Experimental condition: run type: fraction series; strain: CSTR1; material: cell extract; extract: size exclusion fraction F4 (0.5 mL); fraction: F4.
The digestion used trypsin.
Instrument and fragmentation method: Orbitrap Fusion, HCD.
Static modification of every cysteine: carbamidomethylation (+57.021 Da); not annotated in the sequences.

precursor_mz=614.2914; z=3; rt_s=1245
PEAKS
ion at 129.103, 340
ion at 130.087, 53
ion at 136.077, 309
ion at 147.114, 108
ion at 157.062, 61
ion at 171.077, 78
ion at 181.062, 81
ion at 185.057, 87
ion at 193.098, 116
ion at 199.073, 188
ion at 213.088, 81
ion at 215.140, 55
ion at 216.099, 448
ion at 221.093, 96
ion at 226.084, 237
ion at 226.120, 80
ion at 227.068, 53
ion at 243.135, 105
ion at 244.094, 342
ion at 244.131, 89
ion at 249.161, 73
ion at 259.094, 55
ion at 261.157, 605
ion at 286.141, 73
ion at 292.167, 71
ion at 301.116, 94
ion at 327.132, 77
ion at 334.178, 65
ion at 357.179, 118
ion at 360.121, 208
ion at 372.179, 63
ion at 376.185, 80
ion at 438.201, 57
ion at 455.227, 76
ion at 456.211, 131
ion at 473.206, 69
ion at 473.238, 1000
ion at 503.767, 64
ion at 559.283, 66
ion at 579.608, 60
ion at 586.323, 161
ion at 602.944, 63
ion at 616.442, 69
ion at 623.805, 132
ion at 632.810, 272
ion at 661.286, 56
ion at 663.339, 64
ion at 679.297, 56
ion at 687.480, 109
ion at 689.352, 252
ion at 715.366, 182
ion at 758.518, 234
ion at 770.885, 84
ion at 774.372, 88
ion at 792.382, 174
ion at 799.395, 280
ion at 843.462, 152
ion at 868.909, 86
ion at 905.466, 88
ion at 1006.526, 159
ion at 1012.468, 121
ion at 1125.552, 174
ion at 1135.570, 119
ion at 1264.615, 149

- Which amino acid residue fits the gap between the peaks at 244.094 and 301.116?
  The difference is 57.022, which corresponds to glycine (G), residue mass 57.021.

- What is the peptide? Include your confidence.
  NEGYIEEYKEIPDNK (prob. 99%)

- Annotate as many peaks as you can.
  y1-H2O = 129.103; y1-NH3 = 130.087; immonium Y = 136.077; y1 = 147.114; internal GY-CO = 193.098; internal PD = 213.088; internal IE-CO = 215.140; a2 = 216.099; internal GY = 221.093; b2-H2O = 226.084; b2-NH3 = 227.068; internal IE = 243.135; b2 = 244.094; y2-NH3 = 244.131; internal EE = 259.094; y2 = 261.157; internal YK = 292.167; b3 = 301.116; internal PDN = 327.132; internal GYI = 334.178; internal IEE = 372.179; y3 = 376.185; y4-H2O = 455.227; y4-NH3 = 456.211; y4 = 473.238; y8++ = 503.767; y9-H2O++ = 559.283; y5 = 586.323; y10-H2O++ = 623.805; y10++ = 632.810; y11++ = 689.352; y6 = 715.366; y12++ = 770.885; y13++ = 799.395; y7 = 843.462; y8 = 1006.526; y9 = 1135.570; y10 = 1264.615